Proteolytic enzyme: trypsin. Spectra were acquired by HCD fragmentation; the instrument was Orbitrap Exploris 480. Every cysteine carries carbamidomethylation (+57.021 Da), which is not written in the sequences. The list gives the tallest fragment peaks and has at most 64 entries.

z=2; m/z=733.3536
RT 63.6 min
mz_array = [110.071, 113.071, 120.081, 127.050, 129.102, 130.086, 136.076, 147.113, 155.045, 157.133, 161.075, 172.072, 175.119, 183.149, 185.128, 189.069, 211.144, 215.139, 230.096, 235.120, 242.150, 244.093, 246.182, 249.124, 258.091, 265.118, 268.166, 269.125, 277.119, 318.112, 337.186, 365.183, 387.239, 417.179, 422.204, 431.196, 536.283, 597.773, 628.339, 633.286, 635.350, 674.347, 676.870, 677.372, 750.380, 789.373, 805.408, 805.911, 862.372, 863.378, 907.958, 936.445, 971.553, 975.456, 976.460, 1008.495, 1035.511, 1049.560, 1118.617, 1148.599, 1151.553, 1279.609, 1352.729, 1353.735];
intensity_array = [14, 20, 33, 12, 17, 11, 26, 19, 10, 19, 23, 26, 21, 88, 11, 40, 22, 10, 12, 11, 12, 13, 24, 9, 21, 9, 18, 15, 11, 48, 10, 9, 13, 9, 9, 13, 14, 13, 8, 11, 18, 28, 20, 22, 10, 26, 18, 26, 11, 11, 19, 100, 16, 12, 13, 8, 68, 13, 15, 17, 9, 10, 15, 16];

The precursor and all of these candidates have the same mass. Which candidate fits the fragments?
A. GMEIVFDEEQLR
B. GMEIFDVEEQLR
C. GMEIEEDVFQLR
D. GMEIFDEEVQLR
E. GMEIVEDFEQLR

Answer A: GMEIVFDEEQLR.

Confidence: 99%
Assigned peaks: 120.081 (F immonium), 161.075 (a2), 175.119 (y1), 189.069 (b2), 318.112 (b3), 431.196 (b4), 674.347 (y5), 789.373 (y6), 936.445 (y7), 1035.511 (y8), 1148.599 (y9)
Probable second peptide in the scan: GNPIGFPCPHFAQINEAVVK (3+, m/z 732.37): 147.113 (y1), 172.072 (b2), 246.182 (y2), 269.125 (b3), 971.553 (y9), 1118.617 (y10), 1352.729 (y12)